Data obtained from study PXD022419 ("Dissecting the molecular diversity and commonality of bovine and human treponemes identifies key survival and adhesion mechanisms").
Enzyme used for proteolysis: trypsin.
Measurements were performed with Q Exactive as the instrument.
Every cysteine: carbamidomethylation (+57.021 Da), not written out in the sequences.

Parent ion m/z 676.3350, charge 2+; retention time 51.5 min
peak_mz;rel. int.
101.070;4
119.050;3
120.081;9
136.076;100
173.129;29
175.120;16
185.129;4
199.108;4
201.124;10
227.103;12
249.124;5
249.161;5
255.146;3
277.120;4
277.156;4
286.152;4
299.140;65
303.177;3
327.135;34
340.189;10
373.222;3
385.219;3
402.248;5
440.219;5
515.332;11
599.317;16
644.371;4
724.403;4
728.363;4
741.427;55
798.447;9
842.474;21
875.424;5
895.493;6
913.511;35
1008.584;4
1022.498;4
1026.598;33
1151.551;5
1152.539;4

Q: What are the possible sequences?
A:
1. TVEFFEPETPR: firm

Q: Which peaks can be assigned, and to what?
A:
F immonium: 120.081
a2+: 173.129
y1+: 175.120
b2+: 201.124
y2-NH3+: 255.146
y3+: 373.222
y5+: 599.317
y6+: 728.363
y7+: 875.424
y8+: 1022.498
y9+: 1151.551
Further peaks fit a co-eluting peptide: YYLATPEIVQR (2+), giving y2+ 303.177, b2+ 327.135, y3+ 402.248, b3+ 440.219, y4+ 515.332, y5+ 644.371, y6+ 741.427, y7+ 842.474, y8+ 913.511, y9+ 1026.598